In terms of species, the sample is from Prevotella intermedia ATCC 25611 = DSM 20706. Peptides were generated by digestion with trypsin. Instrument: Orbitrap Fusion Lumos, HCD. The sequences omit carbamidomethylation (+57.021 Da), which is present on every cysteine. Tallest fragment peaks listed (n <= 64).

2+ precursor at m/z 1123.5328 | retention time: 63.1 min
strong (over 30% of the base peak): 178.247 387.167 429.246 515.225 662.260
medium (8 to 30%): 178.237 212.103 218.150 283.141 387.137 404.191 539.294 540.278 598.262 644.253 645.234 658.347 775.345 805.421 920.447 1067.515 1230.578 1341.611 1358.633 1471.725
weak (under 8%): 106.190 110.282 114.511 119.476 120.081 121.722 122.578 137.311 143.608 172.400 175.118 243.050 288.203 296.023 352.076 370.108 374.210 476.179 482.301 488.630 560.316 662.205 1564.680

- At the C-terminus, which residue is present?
  Lysine [K].

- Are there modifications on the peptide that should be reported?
  Yes, as follows: cyclisation to pyroglutamate on the N-terminus and oxidation on M5.

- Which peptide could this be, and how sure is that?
  (-17.03)-QFQQM(+15.99)LIQYFDFTQPNAK
Reliability: 99%
Other candidates: -

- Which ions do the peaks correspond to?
  218.150 is y2 | 429.246 is y4 | 658.347 is y6 | 805.421 is y7 | 920.447 is y8 | 1067.515 is y9 | 1230.578 is y10 | 1358.633 is y11 | 1471.725 is y12 | 387.167 is b3 | 515.225 is b4 | 662.260 is b5 | 775.345 is b6 | 540.278 is y5-NH3 | 1341.611 is y11-NH3 | 598.262 is b5-CH4SO | 644.253 is b5-H2O | 645.234 is b5-NH3 | 212.103 is internal-PN | 283.141 is internal-PNA | 374.210 is internal-M(+15.99)LI | 404.191 is internal-FQQ | 120.081 is Imm-F

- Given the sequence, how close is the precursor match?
  m/z (calc) = 1123.5330; error = -0.2 ppm.

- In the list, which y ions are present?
  y2, y4, y6, y7, y8, y9, y10, y11 and y12.

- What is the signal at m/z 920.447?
  That peak, m/z 920.447, is y8: the last 8 residues (DFTQPNAK), charge 1+.

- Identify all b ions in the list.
  b3, b4, b5 and b6.